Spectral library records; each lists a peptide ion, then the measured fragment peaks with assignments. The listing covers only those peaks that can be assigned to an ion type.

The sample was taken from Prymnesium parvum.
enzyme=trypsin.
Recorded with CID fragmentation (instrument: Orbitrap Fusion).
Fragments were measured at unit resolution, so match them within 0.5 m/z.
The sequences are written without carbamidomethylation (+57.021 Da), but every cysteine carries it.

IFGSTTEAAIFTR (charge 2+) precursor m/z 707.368
233.26 , 171 a2;
261.16 , 196 b2;
423.25 , 749 y3;
536.31 , 288 y4;
589.38 , 121 y5-H2O or b6-H2O;
607.39 , 300 y5;
650.93 , 297 y12++;
678.41 , 270 y6;
698.42 , 712 p-H2O++;
718.30 , 127 b7-H2O;
807.51 , 376 y7;
860.41 , 90 b9-H2O;
878.57 , 136 b9;
908.46 , 232 y8;
973.54 , 198 b10-H2O;
991.55 , 231 b10;
1009.51 , 300 y9;
1153.65 , 999 y11
Estimated probability: 0.99

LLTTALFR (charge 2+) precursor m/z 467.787
175.12 , 31 y1;
199.23 , 181 a2;
227.18 , 267 b2;
322.26 , 43 y2;
328.26 , 61 b3;
429.26 , 21 b4;
435.34 , 96 y3;
458.82 , 999 p-H2O++;
500.29 , 57 b5;
501.27 , 20 b5 iso1;
506.33 , 56 y4;
507.37 , 15 y4 iso1;
607.33 , 98 y5;
608.32 , 19 y5 iso1;
708.44 , 611 y6;
709.43 , 224 y6 iso1
Estimated probability: 0.99

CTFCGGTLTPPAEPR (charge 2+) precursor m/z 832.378
272.20 , 63 y2;
401.09 , 31 y3;
626.34 , 20 b5;
666.34 , 999 y6;
667.32 , 278 y6 iso1;
756.39 , 21 a7;
767.44 , 196 y7;
768.35 , 45 y7 iso1;
784.29 , 22 b7;
823.43 , 128 p-H2O++;
880.49 , 54 y8;
881.55 , 28 y8 iso1;
897.40 , 62 b8;
980.41 , 317 b9-H2O;
981.39 , 106 b9-H2O iso1;
998.49 , 362 b9;
999.42 , 115 b9 iso1;
1255.61 , 19 y12;
1263.48 , 36 b12;
1392.60 , 44 b13
Estimated probability: 0.99

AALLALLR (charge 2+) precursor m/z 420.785
143.15 , 139 b2;
175.18 , 259 y1;
256.11 , 408 b3;
288.12 , 288 y2;
349.77 , 313 y6++;
369.26 , 707 b4;
401.28 , 600 y3;
402.39 , 59 y3 iso1;
411.70 , 443 p-H2O++;
440.31 , 275 b5;
472.33 , 999 y4;
473.19 , 44 y4 iso1;
553.42 , 152 b6;
585.43 , 567 y5;
666.45 , 142 b7
Estimated probability: 0.99